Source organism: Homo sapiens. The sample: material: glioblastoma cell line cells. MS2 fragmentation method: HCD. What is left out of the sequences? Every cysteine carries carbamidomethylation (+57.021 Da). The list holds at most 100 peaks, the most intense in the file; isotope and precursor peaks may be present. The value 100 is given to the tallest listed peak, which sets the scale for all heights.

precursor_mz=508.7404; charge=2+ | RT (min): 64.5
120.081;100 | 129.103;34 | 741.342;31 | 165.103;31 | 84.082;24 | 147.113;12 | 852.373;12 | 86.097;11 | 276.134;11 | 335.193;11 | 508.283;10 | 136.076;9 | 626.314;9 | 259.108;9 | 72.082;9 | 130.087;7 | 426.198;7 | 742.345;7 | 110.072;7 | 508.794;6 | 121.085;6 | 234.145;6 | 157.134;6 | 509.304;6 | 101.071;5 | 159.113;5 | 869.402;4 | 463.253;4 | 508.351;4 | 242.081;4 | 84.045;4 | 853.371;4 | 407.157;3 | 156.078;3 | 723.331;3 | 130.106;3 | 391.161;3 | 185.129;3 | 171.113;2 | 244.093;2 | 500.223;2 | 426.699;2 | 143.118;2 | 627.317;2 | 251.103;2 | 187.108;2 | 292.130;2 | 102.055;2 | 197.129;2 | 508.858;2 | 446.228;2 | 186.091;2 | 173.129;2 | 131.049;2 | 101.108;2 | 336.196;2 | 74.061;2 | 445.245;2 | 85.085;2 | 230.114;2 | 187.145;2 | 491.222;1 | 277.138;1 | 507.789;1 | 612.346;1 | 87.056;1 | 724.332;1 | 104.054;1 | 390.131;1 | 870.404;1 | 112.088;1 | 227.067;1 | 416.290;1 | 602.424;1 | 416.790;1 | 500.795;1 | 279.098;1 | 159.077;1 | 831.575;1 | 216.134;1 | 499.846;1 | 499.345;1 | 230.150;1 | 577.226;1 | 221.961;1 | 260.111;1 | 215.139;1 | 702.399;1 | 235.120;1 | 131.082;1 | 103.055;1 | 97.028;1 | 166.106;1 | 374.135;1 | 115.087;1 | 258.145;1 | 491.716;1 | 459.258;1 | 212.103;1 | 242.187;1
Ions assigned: 147.113 y1 +K, 234.145 y2 +S, 335.193 y3 +T, 463.253 y4 +Q, 626.314 y5 +Y, 741.342 y6 +D, 869.402 y7 +Q, 276.134 b2 +FQ, 391.161 b3 +D, 129.103 y1-H2O, 130.087 y1-NH3, 216.134 y2-H2O, 445.245 y4-H2O, 446.228 y4-NH3, 723.331 y6-H2O, 852.373 y7-NH3, 426.198 y7-H2O++, 259.108 b2-NH3, 374.135 b3-NH3, 500.223 precursor-NH3++, 212.103 internal QT-H2O, 230.114 internal QT, 244.093 internal QD, 251.103 internal DY-CO, 279.098 internal DY, 292.130 internal YQ, 407.157 internal QDY, 74.061 Imm-T, 84.045 Imm-Q-NH3, 84.082 Imm-K-NH3, 101.071 Imm-Q, 101.108 Imm-K, 120.081 Imm-F, 136.076 Imm-Y, 85.085 Imm-K-NH3 iso1, 121.085 Imm-F iso1, 130.106 y1-H2O iso1, 260.111 b2-NH3 iso1, 277.138 b2 iso1, 336.196 y3 iso1, 426.699 y7-H2O++ iso1, 627.317 y5 iso1, 724.332 y6-H2O iso1, 742.345 y6 iso1, 853.371 y7-NH3 iso1, 870.404 y7 iso1
Call: FQDYQTSK (confidence 99%)
Elemental formula: C45H65N11O16
Error: +5.1 ppm
Share of listed intensity explained: 70%
Bond coverage: 7 of 7
Protein: Nuclear factor interleukin-3-regulated protein (NFIL3, Q16649)
Protein's organism: Homo sapiens
Neutral mass: 1015.466 Da
Order not fixed by the main ion series: none